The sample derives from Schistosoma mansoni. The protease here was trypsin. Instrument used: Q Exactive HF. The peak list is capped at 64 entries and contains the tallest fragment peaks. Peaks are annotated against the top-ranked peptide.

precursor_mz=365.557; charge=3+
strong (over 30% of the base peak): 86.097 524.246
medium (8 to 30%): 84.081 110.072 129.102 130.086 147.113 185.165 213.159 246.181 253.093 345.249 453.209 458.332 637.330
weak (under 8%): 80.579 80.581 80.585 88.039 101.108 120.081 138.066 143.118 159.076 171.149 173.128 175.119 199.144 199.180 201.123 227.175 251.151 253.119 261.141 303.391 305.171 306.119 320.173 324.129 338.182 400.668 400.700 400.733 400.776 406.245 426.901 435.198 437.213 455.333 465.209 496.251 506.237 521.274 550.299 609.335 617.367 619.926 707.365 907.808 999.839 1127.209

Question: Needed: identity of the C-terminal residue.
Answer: Lysine, symbol K.

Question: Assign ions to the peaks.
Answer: [(84.08, "imm(K-NH3)"), (86.10, "imm(L/I)"), (88.04, "imm(D)"), (101.11, "imm(K)"), (110.07, "imm(H)"), (129.10, "y1-H2O"), (130.09, "y1-NH3"), (147.11, "y1"), (171.15, "internal VV-CO"), (173.13, "y3^2"), (185.17, "internal LV-CO"), (199.14, "internal VV"), (199.18, "internal LL-CO"), (201.12, "b2"), (213.16, "internal LV"), (227.18, "internal LL"), (246.18, "y2"), (251.15, "internal LH"), (253.09, "internal HD"), (320.17, "b3-H2O"), (324.13, "internal HDA"), (338.18, "b3"), (345.25, "y3"), (435.20, "b4-H2O"), (437.21, "internal LHDA"), (453.21, "b4"), (458.33, "y4"), (496.25, "a5"), (506.24, "b5-H2O"), (524.25, "b5"), (609.34, "a6"), (637.33, "b6")]

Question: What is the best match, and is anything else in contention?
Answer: SLHDALLVVK (near certain, 99%)

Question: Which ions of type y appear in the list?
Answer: y1, y2, y3 and y4.

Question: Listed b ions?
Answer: b2, b3, b4, b5 and b6.